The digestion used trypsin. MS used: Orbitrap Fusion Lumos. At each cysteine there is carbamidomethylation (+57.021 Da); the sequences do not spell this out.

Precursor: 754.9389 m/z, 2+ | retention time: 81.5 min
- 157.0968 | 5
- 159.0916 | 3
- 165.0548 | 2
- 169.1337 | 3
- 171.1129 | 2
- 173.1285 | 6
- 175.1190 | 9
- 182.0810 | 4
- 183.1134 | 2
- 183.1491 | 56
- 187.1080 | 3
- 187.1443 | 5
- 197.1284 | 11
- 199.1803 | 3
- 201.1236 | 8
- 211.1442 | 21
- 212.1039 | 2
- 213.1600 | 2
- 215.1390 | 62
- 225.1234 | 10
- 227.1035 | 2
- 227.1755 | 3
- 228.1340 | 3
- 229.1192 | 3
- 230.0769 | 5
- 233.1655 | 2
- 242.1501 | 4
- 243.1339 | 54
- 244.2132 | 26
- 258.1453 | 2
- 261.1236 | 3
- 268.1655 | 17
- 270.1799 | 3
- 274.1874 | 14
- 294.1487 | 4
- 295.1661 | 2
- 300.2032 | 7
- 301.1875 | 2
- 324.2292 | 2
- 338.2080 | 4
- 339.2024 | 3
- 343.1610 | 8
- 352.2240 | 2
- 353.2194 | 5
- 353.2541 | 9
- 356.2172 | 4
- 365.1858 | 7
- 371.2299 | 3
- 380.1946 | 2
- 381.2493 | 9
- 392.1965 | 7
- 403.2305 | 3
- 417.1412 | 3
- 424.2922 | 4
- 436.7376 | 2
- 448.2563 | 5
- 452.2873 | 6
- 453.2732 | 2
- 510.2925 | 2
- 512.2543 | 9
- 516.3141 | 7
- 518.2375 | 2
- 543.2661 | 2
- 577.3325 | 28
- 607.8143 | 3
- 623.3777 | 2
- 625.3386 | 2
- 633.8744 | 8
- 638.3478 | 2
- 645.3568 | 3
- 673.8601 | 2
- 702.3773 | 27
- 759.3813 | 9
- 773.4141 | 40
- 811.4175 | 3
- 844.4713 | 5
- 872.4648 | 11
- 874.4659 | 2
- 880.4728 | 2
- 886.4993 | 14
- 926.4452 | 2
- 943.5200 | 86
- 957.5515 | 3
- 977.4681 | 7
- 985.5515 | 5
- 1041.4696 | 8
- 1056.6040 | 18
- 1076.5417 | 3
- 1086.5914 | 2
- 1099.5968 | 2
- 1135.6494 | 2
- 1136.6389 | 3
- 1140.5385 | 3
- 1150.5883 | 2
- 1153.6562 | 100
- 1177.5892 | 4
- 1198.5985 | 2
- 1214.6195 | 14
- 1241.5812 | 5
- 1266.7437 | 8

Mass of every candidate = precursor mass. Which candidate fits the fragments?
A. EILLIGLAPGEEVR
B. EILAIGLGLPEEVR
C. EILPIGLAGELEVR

C, i.e. EILPIGLAGELEVR. Matching b and y ions: 9 for A, 9 for B and 18 for C.

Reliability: 99%
Peaks accounted for: 171.1129 [internal IG], 175.1190 [y1], 183.1491 [internal LP-28], 199.1803 [internal IL-28], 201.1236 [internal EV-28], 211.1442 [internal LP], 215.1390 [a2], 225.1234 [b2-18], 227.1755 [internal IL], 229.1192 [internal EV], 242.1501 [internal GLA], 243.1339 [b2], 268.1655 [internal PIG], 274.1874 [y2], 324.2292 [internal ILP], 338.2080 [b3-18], 356.2172 [b3], 381.2493 [internal LPIG], 403.2305 [y3], 452.2873 [internal PIGLA], 453.2732 [b4], 516.3141 [y4], 577.3325 [y11^2], 623.3777 [b6], 633.8744 [y12^2], 645.3568 [y5], 702.3773 [y6], 773.4141 [y7], 886.4993 [y8], 943.5200 [y9], 1056.6040 [y10], 1135.6494 [y11-18], 1136.6389 [y11-17], 1153.6562 [y11], 1266.7437 [y12]